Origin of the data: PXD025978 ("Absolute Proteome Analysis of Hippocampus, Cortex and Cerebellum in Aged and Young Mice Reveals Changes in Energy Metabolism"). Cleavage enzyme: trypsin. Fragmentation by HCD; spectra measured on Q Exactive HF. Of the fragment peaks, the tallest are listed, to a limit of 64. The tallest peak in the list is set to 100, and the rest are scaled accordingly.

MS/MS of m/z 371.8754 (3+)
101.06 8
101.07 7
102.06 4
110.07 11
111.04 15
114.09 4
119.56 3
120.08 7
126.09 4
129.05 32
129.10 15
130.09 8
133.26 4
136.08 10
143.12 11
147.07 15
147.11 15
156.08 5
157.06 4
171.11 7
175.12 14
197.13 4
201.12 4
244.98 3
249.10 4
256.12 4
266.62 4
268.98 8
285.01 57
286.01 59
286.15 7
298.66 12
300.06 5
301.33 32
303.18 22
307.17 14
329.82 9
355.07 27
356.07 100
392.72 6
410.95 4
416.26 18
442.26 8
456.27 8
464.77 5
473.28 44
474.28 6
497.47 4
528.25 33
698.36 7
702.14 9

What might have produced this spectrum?
GQRADLGLQR
Estimated probability: 99%

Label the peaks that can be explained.
101.07: immonium Q, 175.12: y1+, 256.12: b5-NH3++, 286.15: y2-NH3+, 303.18: y2+, 416.26: y3+, 464.77: y8++, 473.28: y4+, 528.25: b5+, 698.36: b7+

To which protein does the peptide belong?
Unconventional myosin-Id (Myo1d, Q5SYD0), residues 812 to 821.

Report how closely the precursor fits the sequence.
Error -0.6 ppm vs. calculated m/z 371.8756.

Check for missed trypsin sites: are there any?
1 found, after R3.